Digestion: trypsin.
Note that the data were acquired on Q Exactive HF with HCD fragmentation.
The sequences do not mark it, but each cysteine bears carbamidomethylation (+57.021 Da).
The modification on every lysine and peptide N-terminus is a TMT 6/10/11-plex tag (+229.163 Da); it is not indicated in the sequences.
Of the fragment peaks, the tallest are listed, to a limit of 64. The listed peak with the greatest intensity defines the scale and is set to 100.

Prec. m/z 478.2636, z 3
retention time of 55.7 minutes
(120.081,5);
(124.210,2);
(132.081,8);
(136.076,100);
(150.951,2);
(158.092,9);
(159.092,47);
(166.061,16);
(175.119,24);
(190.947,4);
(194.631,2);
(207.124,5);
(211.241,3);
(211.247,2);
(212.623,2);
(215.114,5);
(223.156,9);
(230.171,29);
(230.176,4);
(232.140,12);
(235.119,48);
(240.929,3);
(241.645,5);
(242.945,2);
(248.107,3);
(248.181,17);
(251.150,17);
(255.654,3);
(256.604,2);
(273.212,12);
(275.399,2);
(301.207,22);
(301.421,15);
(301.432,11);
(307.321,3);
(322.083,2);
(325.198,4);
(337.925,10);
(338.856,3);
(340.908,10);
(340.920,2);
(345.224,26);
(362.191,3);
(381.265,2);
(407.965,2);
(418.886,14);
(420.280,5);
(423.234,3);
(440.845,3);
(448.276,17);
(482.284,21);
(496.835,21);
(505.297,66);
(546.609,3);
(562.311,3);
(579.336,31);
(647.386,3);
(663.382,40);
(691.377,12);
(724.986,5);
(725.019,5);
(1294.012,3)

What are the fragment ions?
ion	m/z
y1 +R	175.12
y2 +G	232.14
y3 +L	345.22
y4 +H	482.28
y4^2+	241.65
y5 +P	579.34
b1 +A	301.21
b2 +F	448.28
b3 +G	505.30
b4 +W	691.38
y1-NH3	158.09
y2-NH3	215.11
y5-NH3	562.31
a1	273.21
a2	420.28
a4	663.38
internal-PH-CO	207.12
internal-HL-CO	223.16
internal-PH	235.12
internal-HL	251.15
Imm-F	120.08
Imm-Y	136.08
Imm-W	159.09
whole tag	230.17

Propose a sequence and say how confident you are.
AFGWYPHLGR, 99%

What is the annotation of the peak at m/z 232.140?
That's y2 at m/z 232.140, in other words the last 2 residues (GR), charge 1+.

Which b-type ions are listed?
b1, b2, b3 and b4.

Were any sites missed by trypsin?
None present.